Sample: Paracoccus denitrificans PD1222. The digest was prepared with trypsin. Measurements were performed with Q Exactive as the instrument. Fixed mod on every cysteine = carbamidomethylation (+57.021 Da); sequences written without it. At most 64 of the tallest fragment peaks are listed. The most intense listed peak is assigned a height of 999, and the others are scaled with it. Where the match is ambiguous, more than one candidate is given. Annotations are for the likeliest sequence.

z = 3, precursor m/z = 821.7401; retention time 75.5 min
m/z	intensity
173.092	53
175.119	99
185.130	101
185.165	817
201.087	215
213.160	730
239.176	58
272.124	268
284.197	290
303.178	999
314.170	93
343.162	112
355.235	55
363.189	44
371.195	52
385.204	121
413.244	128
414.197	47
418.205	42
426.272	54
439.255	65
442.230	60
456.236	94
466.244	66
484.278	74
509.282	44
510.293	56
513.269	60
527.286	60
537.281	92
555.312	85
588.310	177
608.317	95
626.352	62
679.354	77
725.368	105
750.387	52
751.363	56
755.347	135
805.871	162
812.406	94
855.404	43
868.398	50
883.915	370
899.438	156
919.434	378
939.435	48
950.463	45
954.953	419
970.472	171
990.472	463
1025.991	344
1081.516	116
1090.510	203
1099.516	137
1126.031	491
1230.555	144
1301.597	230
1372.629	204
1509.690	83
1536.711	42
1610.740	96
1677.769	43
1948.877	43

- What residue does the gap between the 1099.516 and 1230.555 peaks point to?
  Gap of 131.039 observed, consistent with residue mass 131.040 for methionine (M).

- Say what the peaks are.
  y1	175.119
y2	303.178
y3	418.205
y5	588.310
y6	725.368
y6++	363.189
y7	812.406
y8	899.438
y9	970.472
y10	1099.516
y11	1230.555
y12	1301.597
y13	1372.629
y14	1509.690
y14++	755.347
y15	1610.740
y15++	805.871
y16++	855.404
y17++	883.915
y18++	919.434
y19++	954.953
y20++	990.472
y21++	1025.991
y22++	1090.510
y23++	1126.031
b2	213.160
b3	284.197
b4	413.244
b5	484.278
b6	555.312
b7	626.352
a2	185.165
internal-AE-CO	173.092
internal-LA	185.130
internal-AE	201.087
internal-AEA	272.124
internal-LAE	314.170
internal-AEAA	343.162
internal-GLDQ	414.197

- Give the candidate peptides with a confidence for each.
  {"VLAEAAAAGVTHAAMEASSHGLDQR": "high"}

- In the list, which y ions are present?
  y1, y2, y3, y5, y6, y7, y8, y9, y10, y11, y12, y13, y14, y15, y16, y17, y18, y19, y20, y21, y22 and y23.

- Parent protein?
  UDP-N-acetylmuramoyl-L-alanyl-D-glutamate--2,6-diaminopimelate ligase (murE, A1AZK4), residues 161 to 185.